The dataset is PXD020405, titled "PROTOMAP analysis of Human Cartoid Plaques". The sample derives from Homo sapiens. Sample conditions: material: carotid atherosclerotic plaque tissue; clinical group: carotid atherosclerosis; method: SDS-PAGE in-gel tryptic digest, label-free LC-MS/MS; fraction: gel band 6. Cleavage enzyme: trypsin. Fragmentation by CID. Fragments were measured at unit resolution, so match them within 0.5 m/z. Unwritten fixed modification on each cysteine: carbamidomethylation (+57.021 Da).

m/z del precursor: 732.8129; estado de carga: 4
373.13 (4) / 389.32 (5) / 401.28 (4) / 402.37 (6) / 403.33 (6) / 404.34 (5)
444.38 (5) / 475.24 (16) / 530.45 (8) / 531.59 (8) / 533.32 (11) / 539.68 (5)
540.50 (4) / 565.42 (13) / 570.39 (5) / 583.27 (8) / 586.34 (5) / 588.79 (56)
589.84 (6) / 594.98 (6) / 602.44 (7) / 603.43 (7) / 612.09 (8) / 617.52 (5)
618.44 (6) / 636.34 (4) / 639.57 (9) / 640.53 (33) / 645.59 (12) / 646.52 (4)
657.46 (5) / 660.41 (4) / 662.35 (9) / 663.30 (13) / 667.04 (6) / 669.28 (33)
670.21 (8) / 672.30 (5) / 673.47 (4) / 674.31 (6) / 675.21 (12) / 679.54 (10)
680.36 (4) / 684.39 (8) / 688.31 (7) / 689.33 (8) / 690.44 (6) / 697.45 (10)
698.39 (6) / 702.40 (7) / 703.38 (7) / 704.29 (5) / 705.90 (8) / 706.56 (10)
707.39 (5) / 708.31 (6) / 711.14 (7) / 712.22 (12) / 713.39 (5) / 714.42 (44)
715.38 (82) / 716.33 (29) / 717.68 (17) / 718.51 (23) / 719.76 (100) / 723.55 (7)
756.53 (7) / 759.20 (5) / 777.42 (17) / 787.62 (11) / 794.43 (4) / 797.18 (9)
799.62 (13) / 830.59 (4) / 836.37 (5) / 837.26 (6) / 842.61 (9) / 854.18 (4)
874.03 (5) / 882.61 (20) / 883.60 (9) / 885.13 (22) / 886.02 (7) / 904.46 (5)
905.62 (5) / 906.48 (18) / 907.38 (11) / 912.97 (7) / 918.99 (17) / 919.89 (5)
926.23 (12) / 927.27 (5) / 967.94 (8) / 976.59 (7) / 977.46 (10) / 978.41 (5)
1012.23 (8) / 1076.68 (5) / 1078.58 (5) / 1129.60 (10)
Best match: KREEEEEEEGSIM(ox)NGSTAEDEEQTR, very high, 99%
Modified residues: oxidation on M13
Chemical formula: C113H182N34O55S
Calculated monoisotopic mass: 2927.2210 Da
Mass error: +0.5 ppm
Explained intensity: 28%
Backbone bonds with an ion: 11 of 24
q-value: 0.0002
Source protein: Nexilin (NEXN, Q0ZGT2)
Precursor neutral mass: 2927.222 Da
Residues the ladder does not order: K1-E5, E9-M13, N14-G15, E22-T24
Ions assigned: b8(2+) = 530.45; y4 = 533.32; b15(3+) = 588.79; y5 = 662.35; y12(2+) = 669.28; b5 = 672.30; b18(3+) = 675.21; b12-H2O(2+) = 714.42; y6 = 777.42; b13(2+) = 797.18; y15(2+) or b22(3+) = 842.61; b15(2+) = 882.61; y7 = 906.48; y7 isotope = 907.38; b24(3+) = 918.99; b16(2+) = 926.23; y8 = 977.46; y8 isotope = 978.41; b18(2+) = 1012.23; y9 = 1078.58